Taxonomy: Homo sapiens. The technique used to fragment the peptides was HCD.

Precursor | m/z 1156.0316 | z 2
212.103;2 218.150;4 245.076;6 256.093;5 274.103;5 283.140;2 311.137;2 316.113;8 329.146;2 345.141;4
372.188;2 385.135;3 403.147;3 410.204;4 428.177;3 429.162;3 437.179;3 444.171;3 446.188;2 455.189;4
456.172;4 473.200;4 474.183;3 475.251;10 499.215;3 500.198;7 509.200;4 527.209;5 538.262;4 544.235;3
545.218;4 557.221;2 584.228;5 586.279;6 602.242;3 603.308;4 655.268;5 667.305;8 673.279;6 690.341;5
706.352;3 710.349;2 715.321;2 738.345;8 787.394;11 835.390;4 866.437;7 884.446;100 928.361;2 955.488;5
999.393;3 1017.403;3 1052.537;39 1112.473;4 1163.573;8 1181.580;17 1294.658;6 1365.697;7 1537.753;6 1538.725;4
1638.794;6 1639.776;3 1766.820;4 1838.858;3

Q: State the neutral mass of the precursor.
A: 2310.049 Da, i.e. (m/z − 1.00728) × 2.

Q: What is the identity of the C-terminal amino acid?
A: The residue is lysine (K).

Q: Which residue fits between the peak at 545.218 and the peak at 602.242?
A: The spacing of 57.024 matches glycine (G), whose residue mass is 57.021.

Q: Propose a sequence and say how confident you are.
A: GTDEAAGATGDAIEPAPPSQGAEAK - high

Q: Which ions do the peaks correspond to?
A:
  218.15 y2+
  475.25 y5+
  603.31 y6+
  690.34 y7+
  787.39 y8+
  884.45 y9+
  955.49 y10+
  1052.54 y11+
  1181.58 y12+
  1294.66 y13+
  1365.70 y14+
  1537.75 y16+
  1638.79 y17+
  274.10 b3+
  403.15 b4+
  474.18 b5+
  545.22 b6+
  602.24 b7+
  673.28 b8+
  1017.40 b12+
  586.28 y6-NH3+
  866.44 y9-H2O+
  1163.57 y12-H2O+
  256.09 b3-H2O+
  385.14 b4-H2O+
  456.17 b5-H2O+
  527.21 b6-H2O+
  584.23 b7-H2O+
  655.27 b8-H2O+
  928.36 b11-H2O+
  999.39 b12-H2O+
  446.19 a5+
  245.08 internal DE
  316.11 internal DEA
  329.15 internal EAAG
  345.14 internal ATGD
  410.20 internal PPSQ
  538.26 internal PPSQGA

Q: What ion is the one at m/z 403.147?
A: What appears at m/z 403.147 is b4+, namely the first 4 residues (GTDE), charge 1+.

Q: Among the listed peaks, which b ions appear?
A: b3, b4, b5, b6, b7, b8 and b12.

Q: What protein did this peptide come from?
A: MARCKS-related protein (MARCKSL1, P49006), residues 53 to 77.